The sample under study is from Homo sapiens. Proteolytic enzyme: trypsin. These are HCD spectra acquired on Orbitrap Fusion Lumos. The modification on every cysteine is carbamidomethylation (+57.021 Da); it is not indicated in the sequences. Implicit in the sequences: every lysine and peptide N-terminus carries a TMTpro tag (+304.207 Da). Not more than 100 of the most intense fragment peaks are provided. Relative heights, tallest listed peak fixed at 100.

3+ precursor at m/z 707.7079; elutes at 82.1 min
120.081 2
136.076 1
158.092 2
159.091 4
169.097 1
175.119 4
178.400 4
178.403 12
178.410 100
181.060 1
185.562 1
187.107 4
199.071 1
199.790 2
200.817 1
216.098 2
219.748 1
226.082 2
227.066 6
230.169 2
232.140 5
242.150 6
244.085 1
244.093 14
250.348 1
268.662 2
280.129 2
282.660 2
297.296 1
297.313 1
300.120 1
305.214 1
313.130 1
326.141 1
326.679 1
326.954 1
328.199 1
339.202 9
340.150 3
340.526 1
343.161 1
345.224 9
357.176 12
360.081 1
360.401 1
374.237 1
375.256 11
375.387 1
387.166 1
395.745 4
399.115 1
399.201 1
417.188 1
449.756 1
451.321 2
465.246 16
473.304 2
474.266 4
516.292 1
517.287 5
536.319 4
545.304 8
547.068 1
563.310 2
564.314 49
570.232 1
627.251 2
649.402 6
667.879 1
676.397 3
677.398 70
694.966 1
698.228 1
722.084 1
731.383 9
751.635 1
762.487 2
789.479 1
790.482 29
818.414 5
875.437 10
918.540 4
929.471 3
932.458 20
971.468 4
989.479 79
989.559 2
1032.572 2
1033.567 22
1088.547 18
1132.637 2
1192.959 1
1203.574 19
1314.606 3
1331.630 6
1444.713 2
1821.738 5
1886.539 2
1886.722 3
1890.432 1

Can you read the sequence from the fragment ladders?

For the precursor at m/z 707.7079 in charge state 3+, the neutral mass is 2120.102 Da.

y ladder from the C-terminus, baseline water + proton = 19.018:
y1 175.119: +156.101 = R
y2 232.140: +57.021 = G
y3 345.224: +113.084 = L/I
y4 474.266: +129.042 = E
y5 545.304: +71.038 = A
y6 731.383: +186.079 = W
y7 818.414: +87.031 = S
y8 875.437: +57.023 = G
y9 932.458: +57.021 = G
y10 989.479: +57.021 = G
y11 1088.547: +99.068 = V
y12 1203.574: +115.027 = D
y13 1331.630: +128.056 = Q
y14 1444.713: +113.083 = L/I
Delta mass, final y ion to intact peptide (MH+): 676.40 = a gap, not read here

Reading the b ions from the N-terminus, with a proton (1.007) as the start:
b1 465.246: +464.239 = C(+57.02) with the terminal +304.21
b2 564.314: +99.068 = V
b3 677.398: +113.084 = L/I
b4 790.482: +113.084 = L/I
b5 918.540: +128.058 = Q
b6 1033.567: +115.027 = D
b7 1132.637: +99.070 = V

The peptide assignment is CVLLQDVGGGSWAELGR, for which the calculated mass is 2120.101 Da. Caveat: nothing in these steps tells L from I.

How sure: 0.99
Marked peaks: y1 (175.119), y2 (232.140), y3 (345.224), y4 (474.266), y5 (545.304), y6 (731.383), y7 (818.414), y8 (875.437), y9 (932.458), y10 (989.479), y11 (1088.547), y12 (1203.574), y13 (1331.630), y14 (1444.713), b1 (465.246), b2 (564.314), b3 (677.398), b4 (790.482), b5 (918.540), b6 (1033.567), b7 (1132.637), y1-NH3 (158.092), y3-NH3 (328.199), y10-H2O (971.468), y13-NH3 (1314.606), a2 (536.319), a3 (649.402), a4 (762.487), internal-QD-CO (216.098), internal-LQ (242.150), internal-QD (244.093), internal-QDV (343.161), internal-LQD (357.176), internal-WAE (387.166), immonium W (159.091), cleaved tag (305.214)